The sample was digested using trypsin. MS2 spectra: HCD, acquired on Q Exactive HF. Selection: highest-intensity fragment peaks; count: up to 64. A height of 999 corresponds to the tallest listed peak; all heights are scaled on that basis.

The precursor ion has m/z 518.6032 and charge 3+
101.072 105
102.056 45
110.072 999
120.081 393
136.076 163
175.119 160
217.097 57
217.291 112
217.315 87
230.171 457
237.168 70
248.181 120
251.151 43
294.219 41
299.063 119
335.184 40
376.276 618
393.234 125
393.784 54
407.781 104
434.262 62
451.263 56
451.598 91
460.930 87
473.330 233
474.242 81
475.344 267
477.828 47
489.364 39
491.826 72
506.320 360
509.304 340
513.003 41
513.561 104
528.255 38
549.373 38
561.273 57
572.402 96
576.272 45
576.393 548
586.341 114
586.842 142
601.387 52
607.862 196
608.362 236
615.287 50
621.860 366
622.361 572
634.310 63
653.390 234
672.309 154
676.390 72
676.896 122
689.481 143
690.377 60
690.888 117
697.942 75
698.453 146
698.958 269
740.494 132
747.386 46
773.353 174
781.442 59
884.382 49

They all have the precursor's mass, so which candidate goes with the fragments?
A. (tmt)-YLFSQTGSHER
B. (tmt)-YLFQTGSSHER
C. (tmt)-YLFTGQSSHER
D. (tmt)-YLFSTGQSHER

B.

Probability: 99%
Fragment matches: 101.072: imm Q; 102.056: imm E; 110.072: imm H; 120.081: imm F; 136.076: imm Y; 175.119: y1; 230.171: tag ion; 393.234: b1; 506.320: b2; 528.255: y4; 615.287: y5; 653.390: b3; 672.309: y6; 773.353: y7; 781.442: b4; 884.382: y8-NH3